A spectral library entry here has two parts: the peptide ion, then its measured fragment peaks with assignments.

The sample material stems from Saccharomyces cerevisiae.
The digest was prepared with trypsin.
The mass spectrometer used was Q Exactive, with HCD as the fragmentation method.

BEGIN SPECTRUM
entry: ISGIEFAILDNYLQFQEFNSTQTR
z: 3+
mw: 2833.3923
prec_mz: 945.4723
216.249;11
240.133;11 b3-H2O
242.149;10 int. LQ
258.106;9 int. QE
276.132;33 int. QF
276.163;25 y2
279.056;10
343.232;16
404.226;14 y3
505.270;14 y4
592.304;43 y5
605.286;33
700.367;11 b7-H2O
706.343;63 y6
718.371;62 b7
831.453;36 b8
853.412;84 y7
982.454;100 y8
1093.489;12 y9-NH3
1110.512;98 y9
1173.596;12 b11
1223.605;10 y20-H2O++
1240.590;11
1257.572;78 y10
1336.677;14 b12
1337.665;14
1368.631;16 y11-NH3
1385.639;46 y11
1386.641;49 y11 iso1
1498.720;18 y12
END SPECTRUM
Confidence: 0.99

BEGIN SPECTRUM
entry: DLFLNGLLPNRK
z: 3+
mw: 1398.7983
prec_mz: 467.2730
120.081;58 imm. F
127.074;20
175.118;4
183.112;11
201.123;100 a2
229.118;14 b2
233.164;24 int. LF-CO
257.656;3 y4++
261.160;12 int. LF
271.025;4
285.155;12 int. LNG
289.864;6
351.820;4
369.002;13
369.830;44
387.839;4
393.216;6
408.825;5
411.095;17
422.786;6
430.842;6
448.801;23
448.854;5
512.813;7 y9++
514.307;47 y4
517.308;5
586.346;6 y10++
627.390;19 y5
797.492;17 y7
911.536;18 y8
912.554;10
END SPECTRUM
Confidence: 0.99